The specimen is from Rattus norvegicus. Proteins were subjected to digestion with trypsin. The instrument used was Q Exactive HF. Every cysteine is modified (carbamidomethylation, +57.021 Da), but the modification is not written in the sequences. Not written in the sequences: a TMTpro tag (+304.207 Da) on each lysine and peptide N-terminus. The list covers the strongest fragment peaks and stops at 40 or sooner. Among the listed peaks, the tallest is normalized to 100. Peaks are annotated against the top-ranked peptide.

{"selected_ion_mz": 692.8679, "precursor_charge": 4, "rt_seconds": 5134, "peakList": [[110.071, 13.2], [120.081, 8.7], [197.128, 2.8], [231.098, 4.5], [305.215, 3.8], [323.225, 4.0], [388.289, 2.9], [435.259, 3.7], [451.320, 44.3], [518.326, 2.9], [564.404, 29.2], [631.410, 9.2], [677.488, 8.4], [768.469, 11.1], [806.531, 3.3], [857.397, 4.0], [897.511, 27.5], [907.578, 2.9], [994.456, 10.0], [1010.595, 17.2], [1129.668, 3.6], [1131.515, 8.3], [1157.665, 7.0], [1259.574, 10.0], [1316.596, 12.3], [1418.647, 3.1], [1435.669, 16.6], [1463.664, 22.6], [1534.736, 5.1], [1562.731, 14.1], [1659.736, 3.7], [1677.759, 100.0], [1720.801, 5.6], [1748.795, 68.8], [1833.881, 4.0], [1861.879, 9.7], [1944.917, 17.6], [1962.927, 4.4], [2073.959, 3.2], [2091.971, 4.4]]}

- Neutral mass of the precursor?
  2767.442 Da, obtained as 4 × (m/z − 1.00728).

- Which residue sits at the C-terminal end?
  Lysine, symbol K.

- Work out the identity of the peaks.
  110.071 imm(H), 120.081 imm(F), 231.098 int(TE), 305.215 intact tag, 451.320 y1, 564.404 y2, 677.488 y3, 806.531 y4, 857.397 b4, 907.578 y5, 994.456 b5, 1131.515 b6, 1259.574 b7, 1316.596 b8, 1435.669 a9, 1463.664 b9, 1534.736 a10, 1562.731 b10, 1659.736 b11-H2O, 1677.759 b11, 1720.801 a12, 1748.795 b12, 1833.881 a13, 1861.879 b13, 1944.917 b14-H2O, 1962.927 b14, 2073.959 b15-H2O, 2091.971 b15

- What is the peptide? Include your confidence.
  * MCNFHHQGFVDAITELLK [99%]

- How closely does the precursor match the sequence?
  theoretical_mz=692.8682; error=-0.4 ppm.

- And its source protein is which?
  Exocyst complex component 6 (Exoc6, O54923), residues 65 to 82.

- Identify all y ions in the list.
  y1, y2, y3, y4 and y5.